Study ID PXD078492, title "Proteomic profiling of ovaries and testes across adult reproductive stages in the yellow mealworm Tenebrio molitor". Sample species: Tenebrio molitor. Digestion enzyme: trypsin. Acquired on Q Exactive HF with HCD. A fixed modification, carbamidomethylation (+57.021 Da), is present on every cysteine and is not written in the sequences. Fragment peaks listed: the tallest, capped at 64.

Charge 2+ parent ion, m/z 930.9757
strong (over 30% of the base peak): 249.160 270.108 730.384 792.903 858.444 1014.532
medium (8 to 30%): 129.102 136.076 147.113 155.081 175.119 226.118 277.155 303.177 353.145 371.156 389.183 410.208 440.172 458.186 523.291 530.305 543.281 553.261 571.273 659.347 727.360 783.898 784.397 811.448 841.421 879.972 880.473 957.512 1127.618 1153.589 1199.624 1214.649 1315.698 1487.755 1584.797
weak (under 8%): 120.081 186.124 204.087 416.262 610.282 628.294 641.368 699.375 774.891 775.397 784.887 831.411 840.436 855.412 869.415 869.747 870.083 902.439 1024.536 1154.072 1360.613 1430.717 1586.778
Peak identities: immonium Y = 136.076 | int PG = 155.081 | y1 = 175.119 | a2 = 249.160 | int PGD = 270.108 | b2 = 277.155 | y2 = 303.177 | int PGDT = 371.156 | y3 = 416.262 | int PGDTS = 458.186 | y4 = 530.305 | int PGDTSL = 571.273 | y5 = 659.347 | y6 = 730.384 | y15-H2O²⁺ = 783.898 | y15-NH3²⁺ = 784.397 | y15²⁺ = 792.903 | y7-H2O = 840.436 | y7-NH3 = 841.421 | y7 = 858.444 | y8 = 957.512 | y9 = 1014.532 | y10 = 1127.618 | y11 = 1214.649 | y12 = 1315.698 | y13 = 1430.717 | y14 = 1487.755 | y15 = 1584.797
Call: YLPGDTSLGVQAENIQR - confident
PTMs: none
Formula: C80H129N23O28
Explained intensity: 68%
Bond coverage: 15 of 16
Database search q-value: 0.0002
Residues the ladder does not order: Y1-L2